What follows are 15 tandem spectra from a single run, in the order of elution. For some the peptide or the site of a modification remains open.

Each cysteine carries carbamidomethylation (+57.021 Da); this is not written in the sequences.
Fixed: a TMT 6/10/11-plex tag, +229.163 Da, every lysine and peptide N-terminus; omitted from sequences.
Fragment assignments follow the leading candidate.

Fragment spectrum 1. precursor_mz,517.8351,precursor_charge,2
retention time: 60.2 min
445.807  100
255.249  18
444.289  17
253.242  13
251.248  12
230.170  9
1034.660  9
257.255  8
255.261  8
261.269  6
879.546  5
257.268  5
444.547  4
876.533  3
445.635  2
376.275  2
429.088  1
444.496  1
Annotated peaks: -
Match: no reliable match

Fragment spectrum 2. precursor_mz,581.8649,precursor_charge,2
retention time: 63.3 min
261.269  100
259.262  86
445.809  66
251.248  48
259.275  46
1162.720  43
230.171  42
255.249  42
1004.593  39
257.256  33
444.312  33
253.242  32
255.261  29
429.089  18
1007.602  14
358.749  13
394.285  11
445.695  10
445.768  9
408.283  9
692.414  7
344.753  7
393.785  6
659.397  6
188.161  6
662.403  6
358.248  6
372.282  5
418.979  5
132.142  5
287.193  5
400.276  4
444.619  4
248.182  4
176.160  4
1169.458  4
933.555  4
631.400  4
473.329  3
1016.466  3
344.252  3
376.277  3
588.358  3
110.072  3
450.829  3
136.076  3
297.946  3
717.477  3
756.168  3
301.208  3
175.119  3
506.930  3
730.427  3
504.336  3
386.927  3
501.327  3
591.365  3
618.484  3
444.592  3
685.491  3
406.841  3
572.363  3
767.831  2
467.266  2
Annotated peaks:
  230.171 intact tag
  301.208 b1
  376.277 y1
  473.329 a3
  501.327 b3
  504.336 y2
  572.363 b4
  591.365 y3
  631.400 a5
  659.397 b5
  662.403 y4
  1162.720 precursor
Match: ALSASQK
Certainty: toss-up

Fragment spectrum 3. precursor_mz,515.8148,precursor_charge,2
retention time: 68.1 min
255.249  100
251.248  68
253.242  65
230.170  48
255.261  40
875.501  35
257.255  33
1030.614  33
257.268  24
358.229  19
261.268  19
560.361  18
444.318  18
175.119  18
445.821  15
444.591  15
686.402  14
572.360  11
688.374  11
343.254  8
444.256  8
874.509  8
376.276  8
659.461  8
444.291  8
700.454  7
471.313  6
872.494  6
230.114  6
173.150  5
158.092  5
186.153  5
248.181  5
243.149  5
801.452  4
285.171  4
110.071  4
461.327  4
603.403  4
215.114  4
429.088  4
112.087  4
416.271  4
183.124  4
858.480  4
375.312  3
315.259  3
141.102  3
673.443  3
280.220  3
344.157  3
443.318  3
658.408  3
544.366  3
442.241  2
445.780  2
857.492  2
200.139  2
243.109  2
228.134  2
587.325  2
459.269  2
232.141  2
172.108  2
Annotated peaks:
  112.087 immonium R-NH3
  158.092 y1-NH3
  175.119 y1
  215.114 y2-NH3
  230.170 intact tag
  232.141 y2
  315.259 a1
  343.254 b1
  442.241 y4-NH3
  459.269 y4
  544.366 a3
  572.360 b3
  587.325 y5
  658.408 a4
  686.402 b4
  688.374 y6
  1030.614 precursor
Match: LTQNLGR
Certainty: very likely
Calculated monoisotopic mass: 1029.6134 Da
Precursor error: +1.6 ppm
Backbone bonds with an ion: 6 of 6
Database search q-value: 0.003
Protein match: HHIP like 1 (A0A3Q2EC14)
Protein positions: 182-188

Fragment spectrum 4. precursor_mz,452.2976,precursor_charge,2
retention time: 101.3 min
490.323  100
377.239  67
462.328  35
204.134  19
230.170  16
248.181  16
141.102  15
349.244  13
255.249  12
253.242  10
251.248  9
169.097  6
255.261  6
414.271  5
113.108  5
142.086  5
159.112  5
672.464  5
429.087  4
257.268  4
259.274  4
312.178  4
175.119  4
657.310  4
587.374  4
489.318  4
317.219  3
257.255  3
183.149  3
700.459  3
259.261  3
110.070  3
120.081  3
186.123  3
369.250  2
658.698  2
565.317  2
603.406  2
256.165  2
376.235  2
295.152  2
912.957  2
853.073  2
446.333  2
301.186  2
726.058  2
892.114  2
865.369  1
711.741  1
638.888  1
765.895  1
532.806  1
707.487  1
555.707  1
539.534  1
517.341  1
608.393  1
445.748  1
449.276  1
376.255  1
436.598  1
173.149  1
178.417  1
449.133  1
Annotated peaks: -
Match: none found

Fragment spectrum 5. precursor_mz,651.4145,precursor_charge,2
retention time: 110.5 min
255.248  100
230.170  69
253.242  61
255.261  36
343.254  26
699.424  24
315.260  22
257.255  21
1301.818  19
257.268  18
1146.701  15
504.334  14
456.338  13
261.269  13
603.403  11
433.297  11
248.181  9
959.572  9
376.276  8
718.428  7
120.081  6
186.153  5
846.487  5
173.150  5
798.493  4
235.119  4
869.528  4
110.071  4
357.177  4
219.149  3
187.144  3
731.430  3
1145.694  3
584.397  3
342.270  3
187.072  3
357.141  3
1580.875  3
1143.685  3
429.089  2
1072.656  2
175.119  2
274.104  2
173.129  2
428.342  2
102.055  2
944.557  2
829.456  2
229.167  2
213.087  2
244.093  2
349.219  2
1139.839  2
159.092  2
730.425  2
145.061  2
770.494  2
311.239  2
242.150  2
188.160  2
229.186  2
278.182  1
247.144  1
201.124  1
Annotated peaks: -
Match: no reliable match

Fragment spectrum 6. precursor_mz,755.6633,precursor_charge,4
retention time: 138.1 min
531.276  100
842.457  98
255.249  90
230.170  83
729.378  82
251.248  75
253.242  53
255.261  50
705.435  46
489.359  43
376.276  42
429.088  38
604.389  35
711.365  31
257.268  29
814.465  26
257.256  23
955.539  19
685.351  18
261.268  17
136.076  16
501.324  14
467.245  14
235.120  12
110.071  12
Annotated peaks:
  110.071 immonium H
  136.076 immonium Y
  230.170 intact tag
  235.120 int(PH)
  376.276 y1
  489.359 y2
  531.276 b2
  604.389 y3
  705.435 y4
  711.365 b4-H2O
  729.378 b4
  814.465 a5
  842.457 b5
  955.539 b6
Match: WDPTLLEAPPHTHINYTVTDLK
Certainty: very likely
Calculated monoisotopic mass: 3018.6221 Da
Precursor error: +0.7 ppm
Backbone bonds with an ion: 8 of 21
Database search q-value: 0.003

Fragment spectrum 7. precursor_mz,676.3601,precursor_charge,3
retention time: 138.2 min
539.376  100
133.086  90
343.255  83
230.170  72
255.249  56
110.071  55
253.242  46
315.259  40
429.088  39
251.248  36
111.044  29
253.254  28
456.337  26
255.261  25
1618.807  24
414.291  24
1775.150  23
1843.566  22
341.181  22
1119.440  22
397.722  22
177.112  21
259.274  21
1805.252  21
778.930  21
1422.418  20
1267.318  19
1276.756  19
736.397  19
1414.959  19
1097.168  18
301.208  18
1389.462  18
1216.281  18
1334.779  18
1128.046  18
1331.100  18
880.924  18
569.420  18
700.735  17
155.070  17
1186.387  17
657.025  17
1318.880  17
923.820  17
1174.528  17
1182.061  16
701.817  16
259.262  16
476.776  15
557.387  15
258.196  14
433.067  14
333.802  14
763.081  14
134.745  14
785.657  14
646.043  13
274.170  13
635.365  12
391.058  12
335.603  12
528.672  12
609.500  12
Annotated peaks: -
Match: unknown

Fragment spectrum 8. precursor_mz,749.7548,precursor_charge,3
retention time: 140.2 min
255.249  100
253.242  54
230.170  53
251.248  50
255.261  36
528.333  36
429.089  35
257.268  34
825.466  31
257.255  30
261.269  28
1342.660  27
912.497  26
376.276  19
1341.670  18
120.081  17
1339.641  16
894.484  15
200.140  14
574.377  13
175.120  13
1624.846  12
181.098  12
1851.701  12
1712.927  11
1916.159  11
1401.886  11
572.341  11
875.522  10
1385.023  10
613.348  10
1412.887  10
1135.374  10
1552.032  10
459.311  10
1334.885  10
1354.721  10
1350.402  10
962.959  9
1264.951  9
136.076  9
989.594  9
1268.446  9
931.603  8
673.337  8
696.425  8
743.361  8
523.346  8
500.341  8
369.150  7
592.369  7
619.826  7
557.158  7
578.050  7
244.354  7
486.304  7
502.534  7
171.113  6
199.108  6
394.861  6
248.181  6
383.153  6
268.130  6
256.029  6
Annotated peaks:
  120.081 immonium F
  230.170 intact tag
  376.276 y1
  459.311 y2-H2O
  500.341 a3
  528.333 b3
  574.377 y3
  696.425 b5
  825.466 b6
  875.522 y6-H2O
  894.484 b7-H2O
  912.497 b7
  989.594 y7-NH3
  1354.721 b11
Match: QGLPAESPTMIFATPTK
Certainty: very likely
Calculated monoisotopic mass: 2246.2386 Da
Precursor error: +1.7 ppm
Backbone bonds with an ion: 7 of 16
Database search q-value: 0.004
Protein match: Cytochrome c oxidase subunit 7A2 like (A0A3Q2CH06)
Protein positions: 51-67

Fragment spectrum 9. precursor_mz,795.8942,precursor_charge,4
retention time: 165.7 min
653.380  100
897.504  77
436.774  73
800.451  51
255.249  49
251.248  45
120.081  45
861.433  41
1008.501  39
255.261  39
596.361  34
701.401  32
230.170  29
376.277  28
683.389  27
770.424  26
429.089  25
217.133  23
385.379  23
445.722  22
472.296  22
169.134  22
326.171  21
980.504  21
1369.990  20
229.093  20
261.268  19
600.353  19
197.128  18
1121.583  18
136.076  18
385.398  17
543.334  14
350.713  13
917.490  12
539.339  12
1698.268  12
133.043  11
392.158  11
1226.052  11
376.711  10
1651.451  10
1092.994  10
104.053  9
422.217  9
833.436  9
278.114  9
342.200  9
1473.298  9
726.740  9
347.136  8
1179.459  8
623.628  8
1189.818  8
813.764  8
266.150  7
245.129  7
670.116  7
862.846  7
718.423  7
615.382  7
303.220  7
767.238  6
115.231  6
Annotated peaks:
  104.053 immonium M
  120.081 immonium F
  133.043 immonium C(cam)
  136.076 immonium Y
  169.134 int(PV-CO)
  197.128 int(PV)
  217.133 int(PF-CO)
  229.093 int(NN)
  230.170 intact tag
  245.129 int(PF)
  278.114 int(NY)
  326.171 int(PVE)
  376.277 y1
  392.158 int(NNY)
  472.296 b2
  539.339 y2
  543.334 b3
  596.361 y3
  600.353 b4
  653.380 y4
  683.389 b5-H2O
  701.401 b5
  800.451 y5
  833.436 a6
  861.433 b6
  897.504 y6
  980.504 a7
  1008.501 b7
  1121.583 b8
Match: LEAGTCFINNYNNSPVEMPFGGYK
Certainty: near certain
Calculated monoisotopic mass: 3179.5462 Da
Precursor error: +0.5 ppm
Backbone bonds with an ion: 13 of 23
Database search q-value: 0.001
Protein match: Aldehyde dehydrogenase 9 family, member A1a, tandem duplicate 2 (A0A3Q2CWT6)
Protein positions: 449-472

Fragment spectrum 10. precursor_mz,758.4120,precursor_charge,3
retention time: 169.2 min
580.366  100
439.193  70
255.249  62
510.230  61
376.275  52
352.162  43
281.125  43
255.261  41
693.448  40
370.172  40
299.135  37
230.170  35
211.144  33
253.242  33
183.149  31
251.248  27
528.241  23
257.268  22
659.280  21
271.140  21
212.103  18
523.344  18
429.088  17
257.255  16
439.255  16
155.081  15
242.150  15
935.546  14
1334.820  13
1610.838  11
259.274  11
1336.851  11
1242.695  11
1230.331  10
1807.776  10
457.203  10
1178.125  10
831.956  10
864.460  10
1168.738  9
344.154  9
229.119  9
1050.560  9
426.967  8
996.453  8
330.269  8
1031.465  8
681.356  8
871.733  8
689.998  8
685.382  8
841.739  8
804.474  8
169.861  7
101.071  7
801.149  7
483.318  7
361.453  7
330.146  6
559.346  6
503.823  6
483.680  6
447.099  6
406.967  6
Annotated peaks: -
Match: unidentified

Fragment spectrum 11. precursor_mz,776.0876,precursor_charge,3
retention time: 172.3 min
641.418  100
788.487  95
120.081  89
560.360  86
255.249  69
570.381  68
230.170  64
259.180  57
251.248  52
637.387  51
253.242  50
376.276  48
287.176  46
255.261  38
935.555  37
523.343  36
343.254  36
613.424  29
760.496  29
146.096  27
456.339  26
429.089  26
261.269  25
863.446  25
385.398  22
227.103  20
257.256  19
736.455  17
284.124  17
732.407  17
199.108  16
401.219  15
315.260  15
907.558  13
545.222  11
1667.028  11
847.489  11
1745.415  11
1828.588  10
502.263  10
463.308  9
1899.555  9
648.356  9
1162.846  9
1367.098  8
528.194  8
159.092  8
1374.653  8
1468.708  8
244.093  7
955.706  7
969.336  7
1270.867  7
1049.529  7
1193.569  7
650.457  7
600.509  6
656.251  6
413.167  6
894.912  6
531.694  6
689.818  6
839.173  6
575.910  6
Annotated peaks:
  120.081 immonium F
  230.170 intact tag
  284.124 int(PEG)
  315.260 a1
  343.254 b1
  376.276 y1
  413.167 int(PEGE)
  456.339 b2
  523.343 y2
  528.194 int(PEGED)
  570.381 b3
  613.424 a4
  637.387 y3
  641.418 b4
  656.251 int(PEGEDQ)
  736.455 y4
  760.496 a5
  788.487 b5
  847.489 y5-NH3
  907.558 a6
  935.555 b6
Match: IINAFFPEGEDQVNFK
Certainty: near certain
Calculated monoisotopic mass: 2325.2411 Da
Precursor error: -0.0 ppm
Backbone bonds with an ion: 10 of 15
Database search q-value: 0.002

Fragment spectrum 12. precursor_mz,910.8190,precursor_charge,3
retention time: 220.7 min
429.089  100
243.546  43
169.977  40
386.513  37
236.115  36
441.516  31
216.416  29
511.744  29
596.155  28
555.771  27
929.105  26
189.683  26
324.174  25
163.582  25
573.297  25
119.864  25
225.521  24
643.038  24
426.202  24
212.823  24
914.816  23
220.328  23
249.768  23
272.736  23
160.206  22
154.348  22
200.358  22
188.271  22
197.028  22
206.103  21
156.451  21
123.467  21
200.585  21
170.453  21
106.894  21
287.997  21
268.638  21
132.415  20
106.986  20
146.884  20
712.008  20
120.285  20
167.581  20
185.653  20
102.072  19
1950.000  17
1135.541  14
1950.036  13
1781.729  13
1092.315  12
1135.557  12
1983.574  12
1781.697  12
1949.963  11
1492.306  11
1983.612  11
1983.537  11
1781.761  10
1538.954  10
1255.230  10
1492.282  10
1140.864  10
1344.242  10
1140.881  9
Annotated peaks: -
Match: unassigned

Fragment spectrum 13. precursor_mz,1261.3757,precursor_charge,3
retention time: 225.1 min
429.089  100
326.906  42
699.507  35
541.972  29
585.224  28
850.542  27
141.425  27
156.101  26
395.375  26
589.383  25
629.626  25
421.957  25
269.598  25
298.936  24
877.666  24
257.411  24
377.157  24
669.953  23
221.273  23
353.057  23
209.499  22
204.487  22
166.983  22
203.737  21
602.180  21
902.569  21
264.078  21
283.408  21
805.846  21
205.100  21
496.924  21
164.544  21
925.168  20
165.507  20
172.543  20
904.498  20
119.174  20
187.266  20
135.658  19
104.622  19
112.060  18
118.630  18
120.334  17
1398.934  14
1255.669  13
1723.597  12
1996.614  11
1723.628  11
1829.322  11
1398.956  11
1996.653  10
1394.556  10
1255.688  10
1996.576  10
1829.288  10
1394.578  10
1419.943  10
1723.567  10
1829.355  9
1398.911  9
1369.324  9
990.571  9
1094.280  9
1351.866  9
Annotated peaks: -
Match: unknown

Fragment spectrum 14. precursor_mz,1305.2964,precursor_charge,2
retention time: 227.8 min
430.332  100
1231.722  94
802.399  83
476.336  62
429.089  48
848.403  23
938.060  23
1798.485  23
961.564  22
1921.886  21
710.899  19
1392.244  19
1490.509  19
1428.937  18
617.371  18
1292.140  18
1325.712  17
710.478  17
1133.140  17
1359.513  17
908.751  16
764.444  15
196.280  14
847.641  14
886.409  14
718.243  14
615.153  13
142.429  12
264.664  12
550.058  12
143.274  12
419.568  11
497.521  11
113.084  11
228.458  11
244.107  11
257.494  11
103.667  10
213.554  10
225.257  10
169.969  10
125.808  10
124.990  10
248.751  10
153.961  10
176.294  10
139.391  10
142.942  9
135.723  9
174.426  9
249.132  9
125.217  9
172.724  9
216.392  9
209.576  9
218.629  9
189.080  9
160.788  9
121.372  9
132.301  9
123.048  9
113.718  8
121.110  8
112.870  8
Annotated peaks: -
Match: not identified

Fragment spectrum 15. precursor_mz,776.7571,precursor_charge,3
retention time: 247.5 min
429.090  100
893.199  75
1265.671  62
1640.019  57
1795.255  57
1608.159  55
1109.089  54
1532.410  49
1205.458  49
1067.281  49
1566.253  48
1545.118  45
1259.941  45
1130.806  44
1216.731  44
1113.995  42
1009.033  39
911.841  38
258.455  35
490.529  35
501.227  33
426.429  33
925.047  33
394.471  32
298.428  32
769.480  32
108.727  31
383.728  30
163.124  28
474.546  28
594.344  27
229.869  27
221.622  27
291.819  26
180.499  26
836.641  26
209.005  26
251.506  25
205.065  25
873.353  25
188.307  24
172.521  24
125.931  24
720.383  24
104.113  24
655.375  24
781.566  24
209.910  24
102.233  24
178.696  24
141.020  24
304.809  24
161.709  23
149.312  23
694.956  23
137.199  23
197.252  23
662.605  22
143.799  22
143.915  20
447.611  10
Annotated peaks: -
Match: no peptide assigned

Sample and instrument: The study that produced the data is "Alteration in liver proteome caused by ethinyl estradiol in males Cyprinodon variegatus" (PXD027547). organism=Cyprinodon variegatus. Sample details: run type: fraction series; material: liver; sex: male; TMT mix: 5 ethinyl estradiol 100 ng/L pools and 5 solvent control (DMSO) pools; time: 7 days exposure. Proteins were proteolysed with trypsin. Instrument used: LTQ Orbitrap Elite.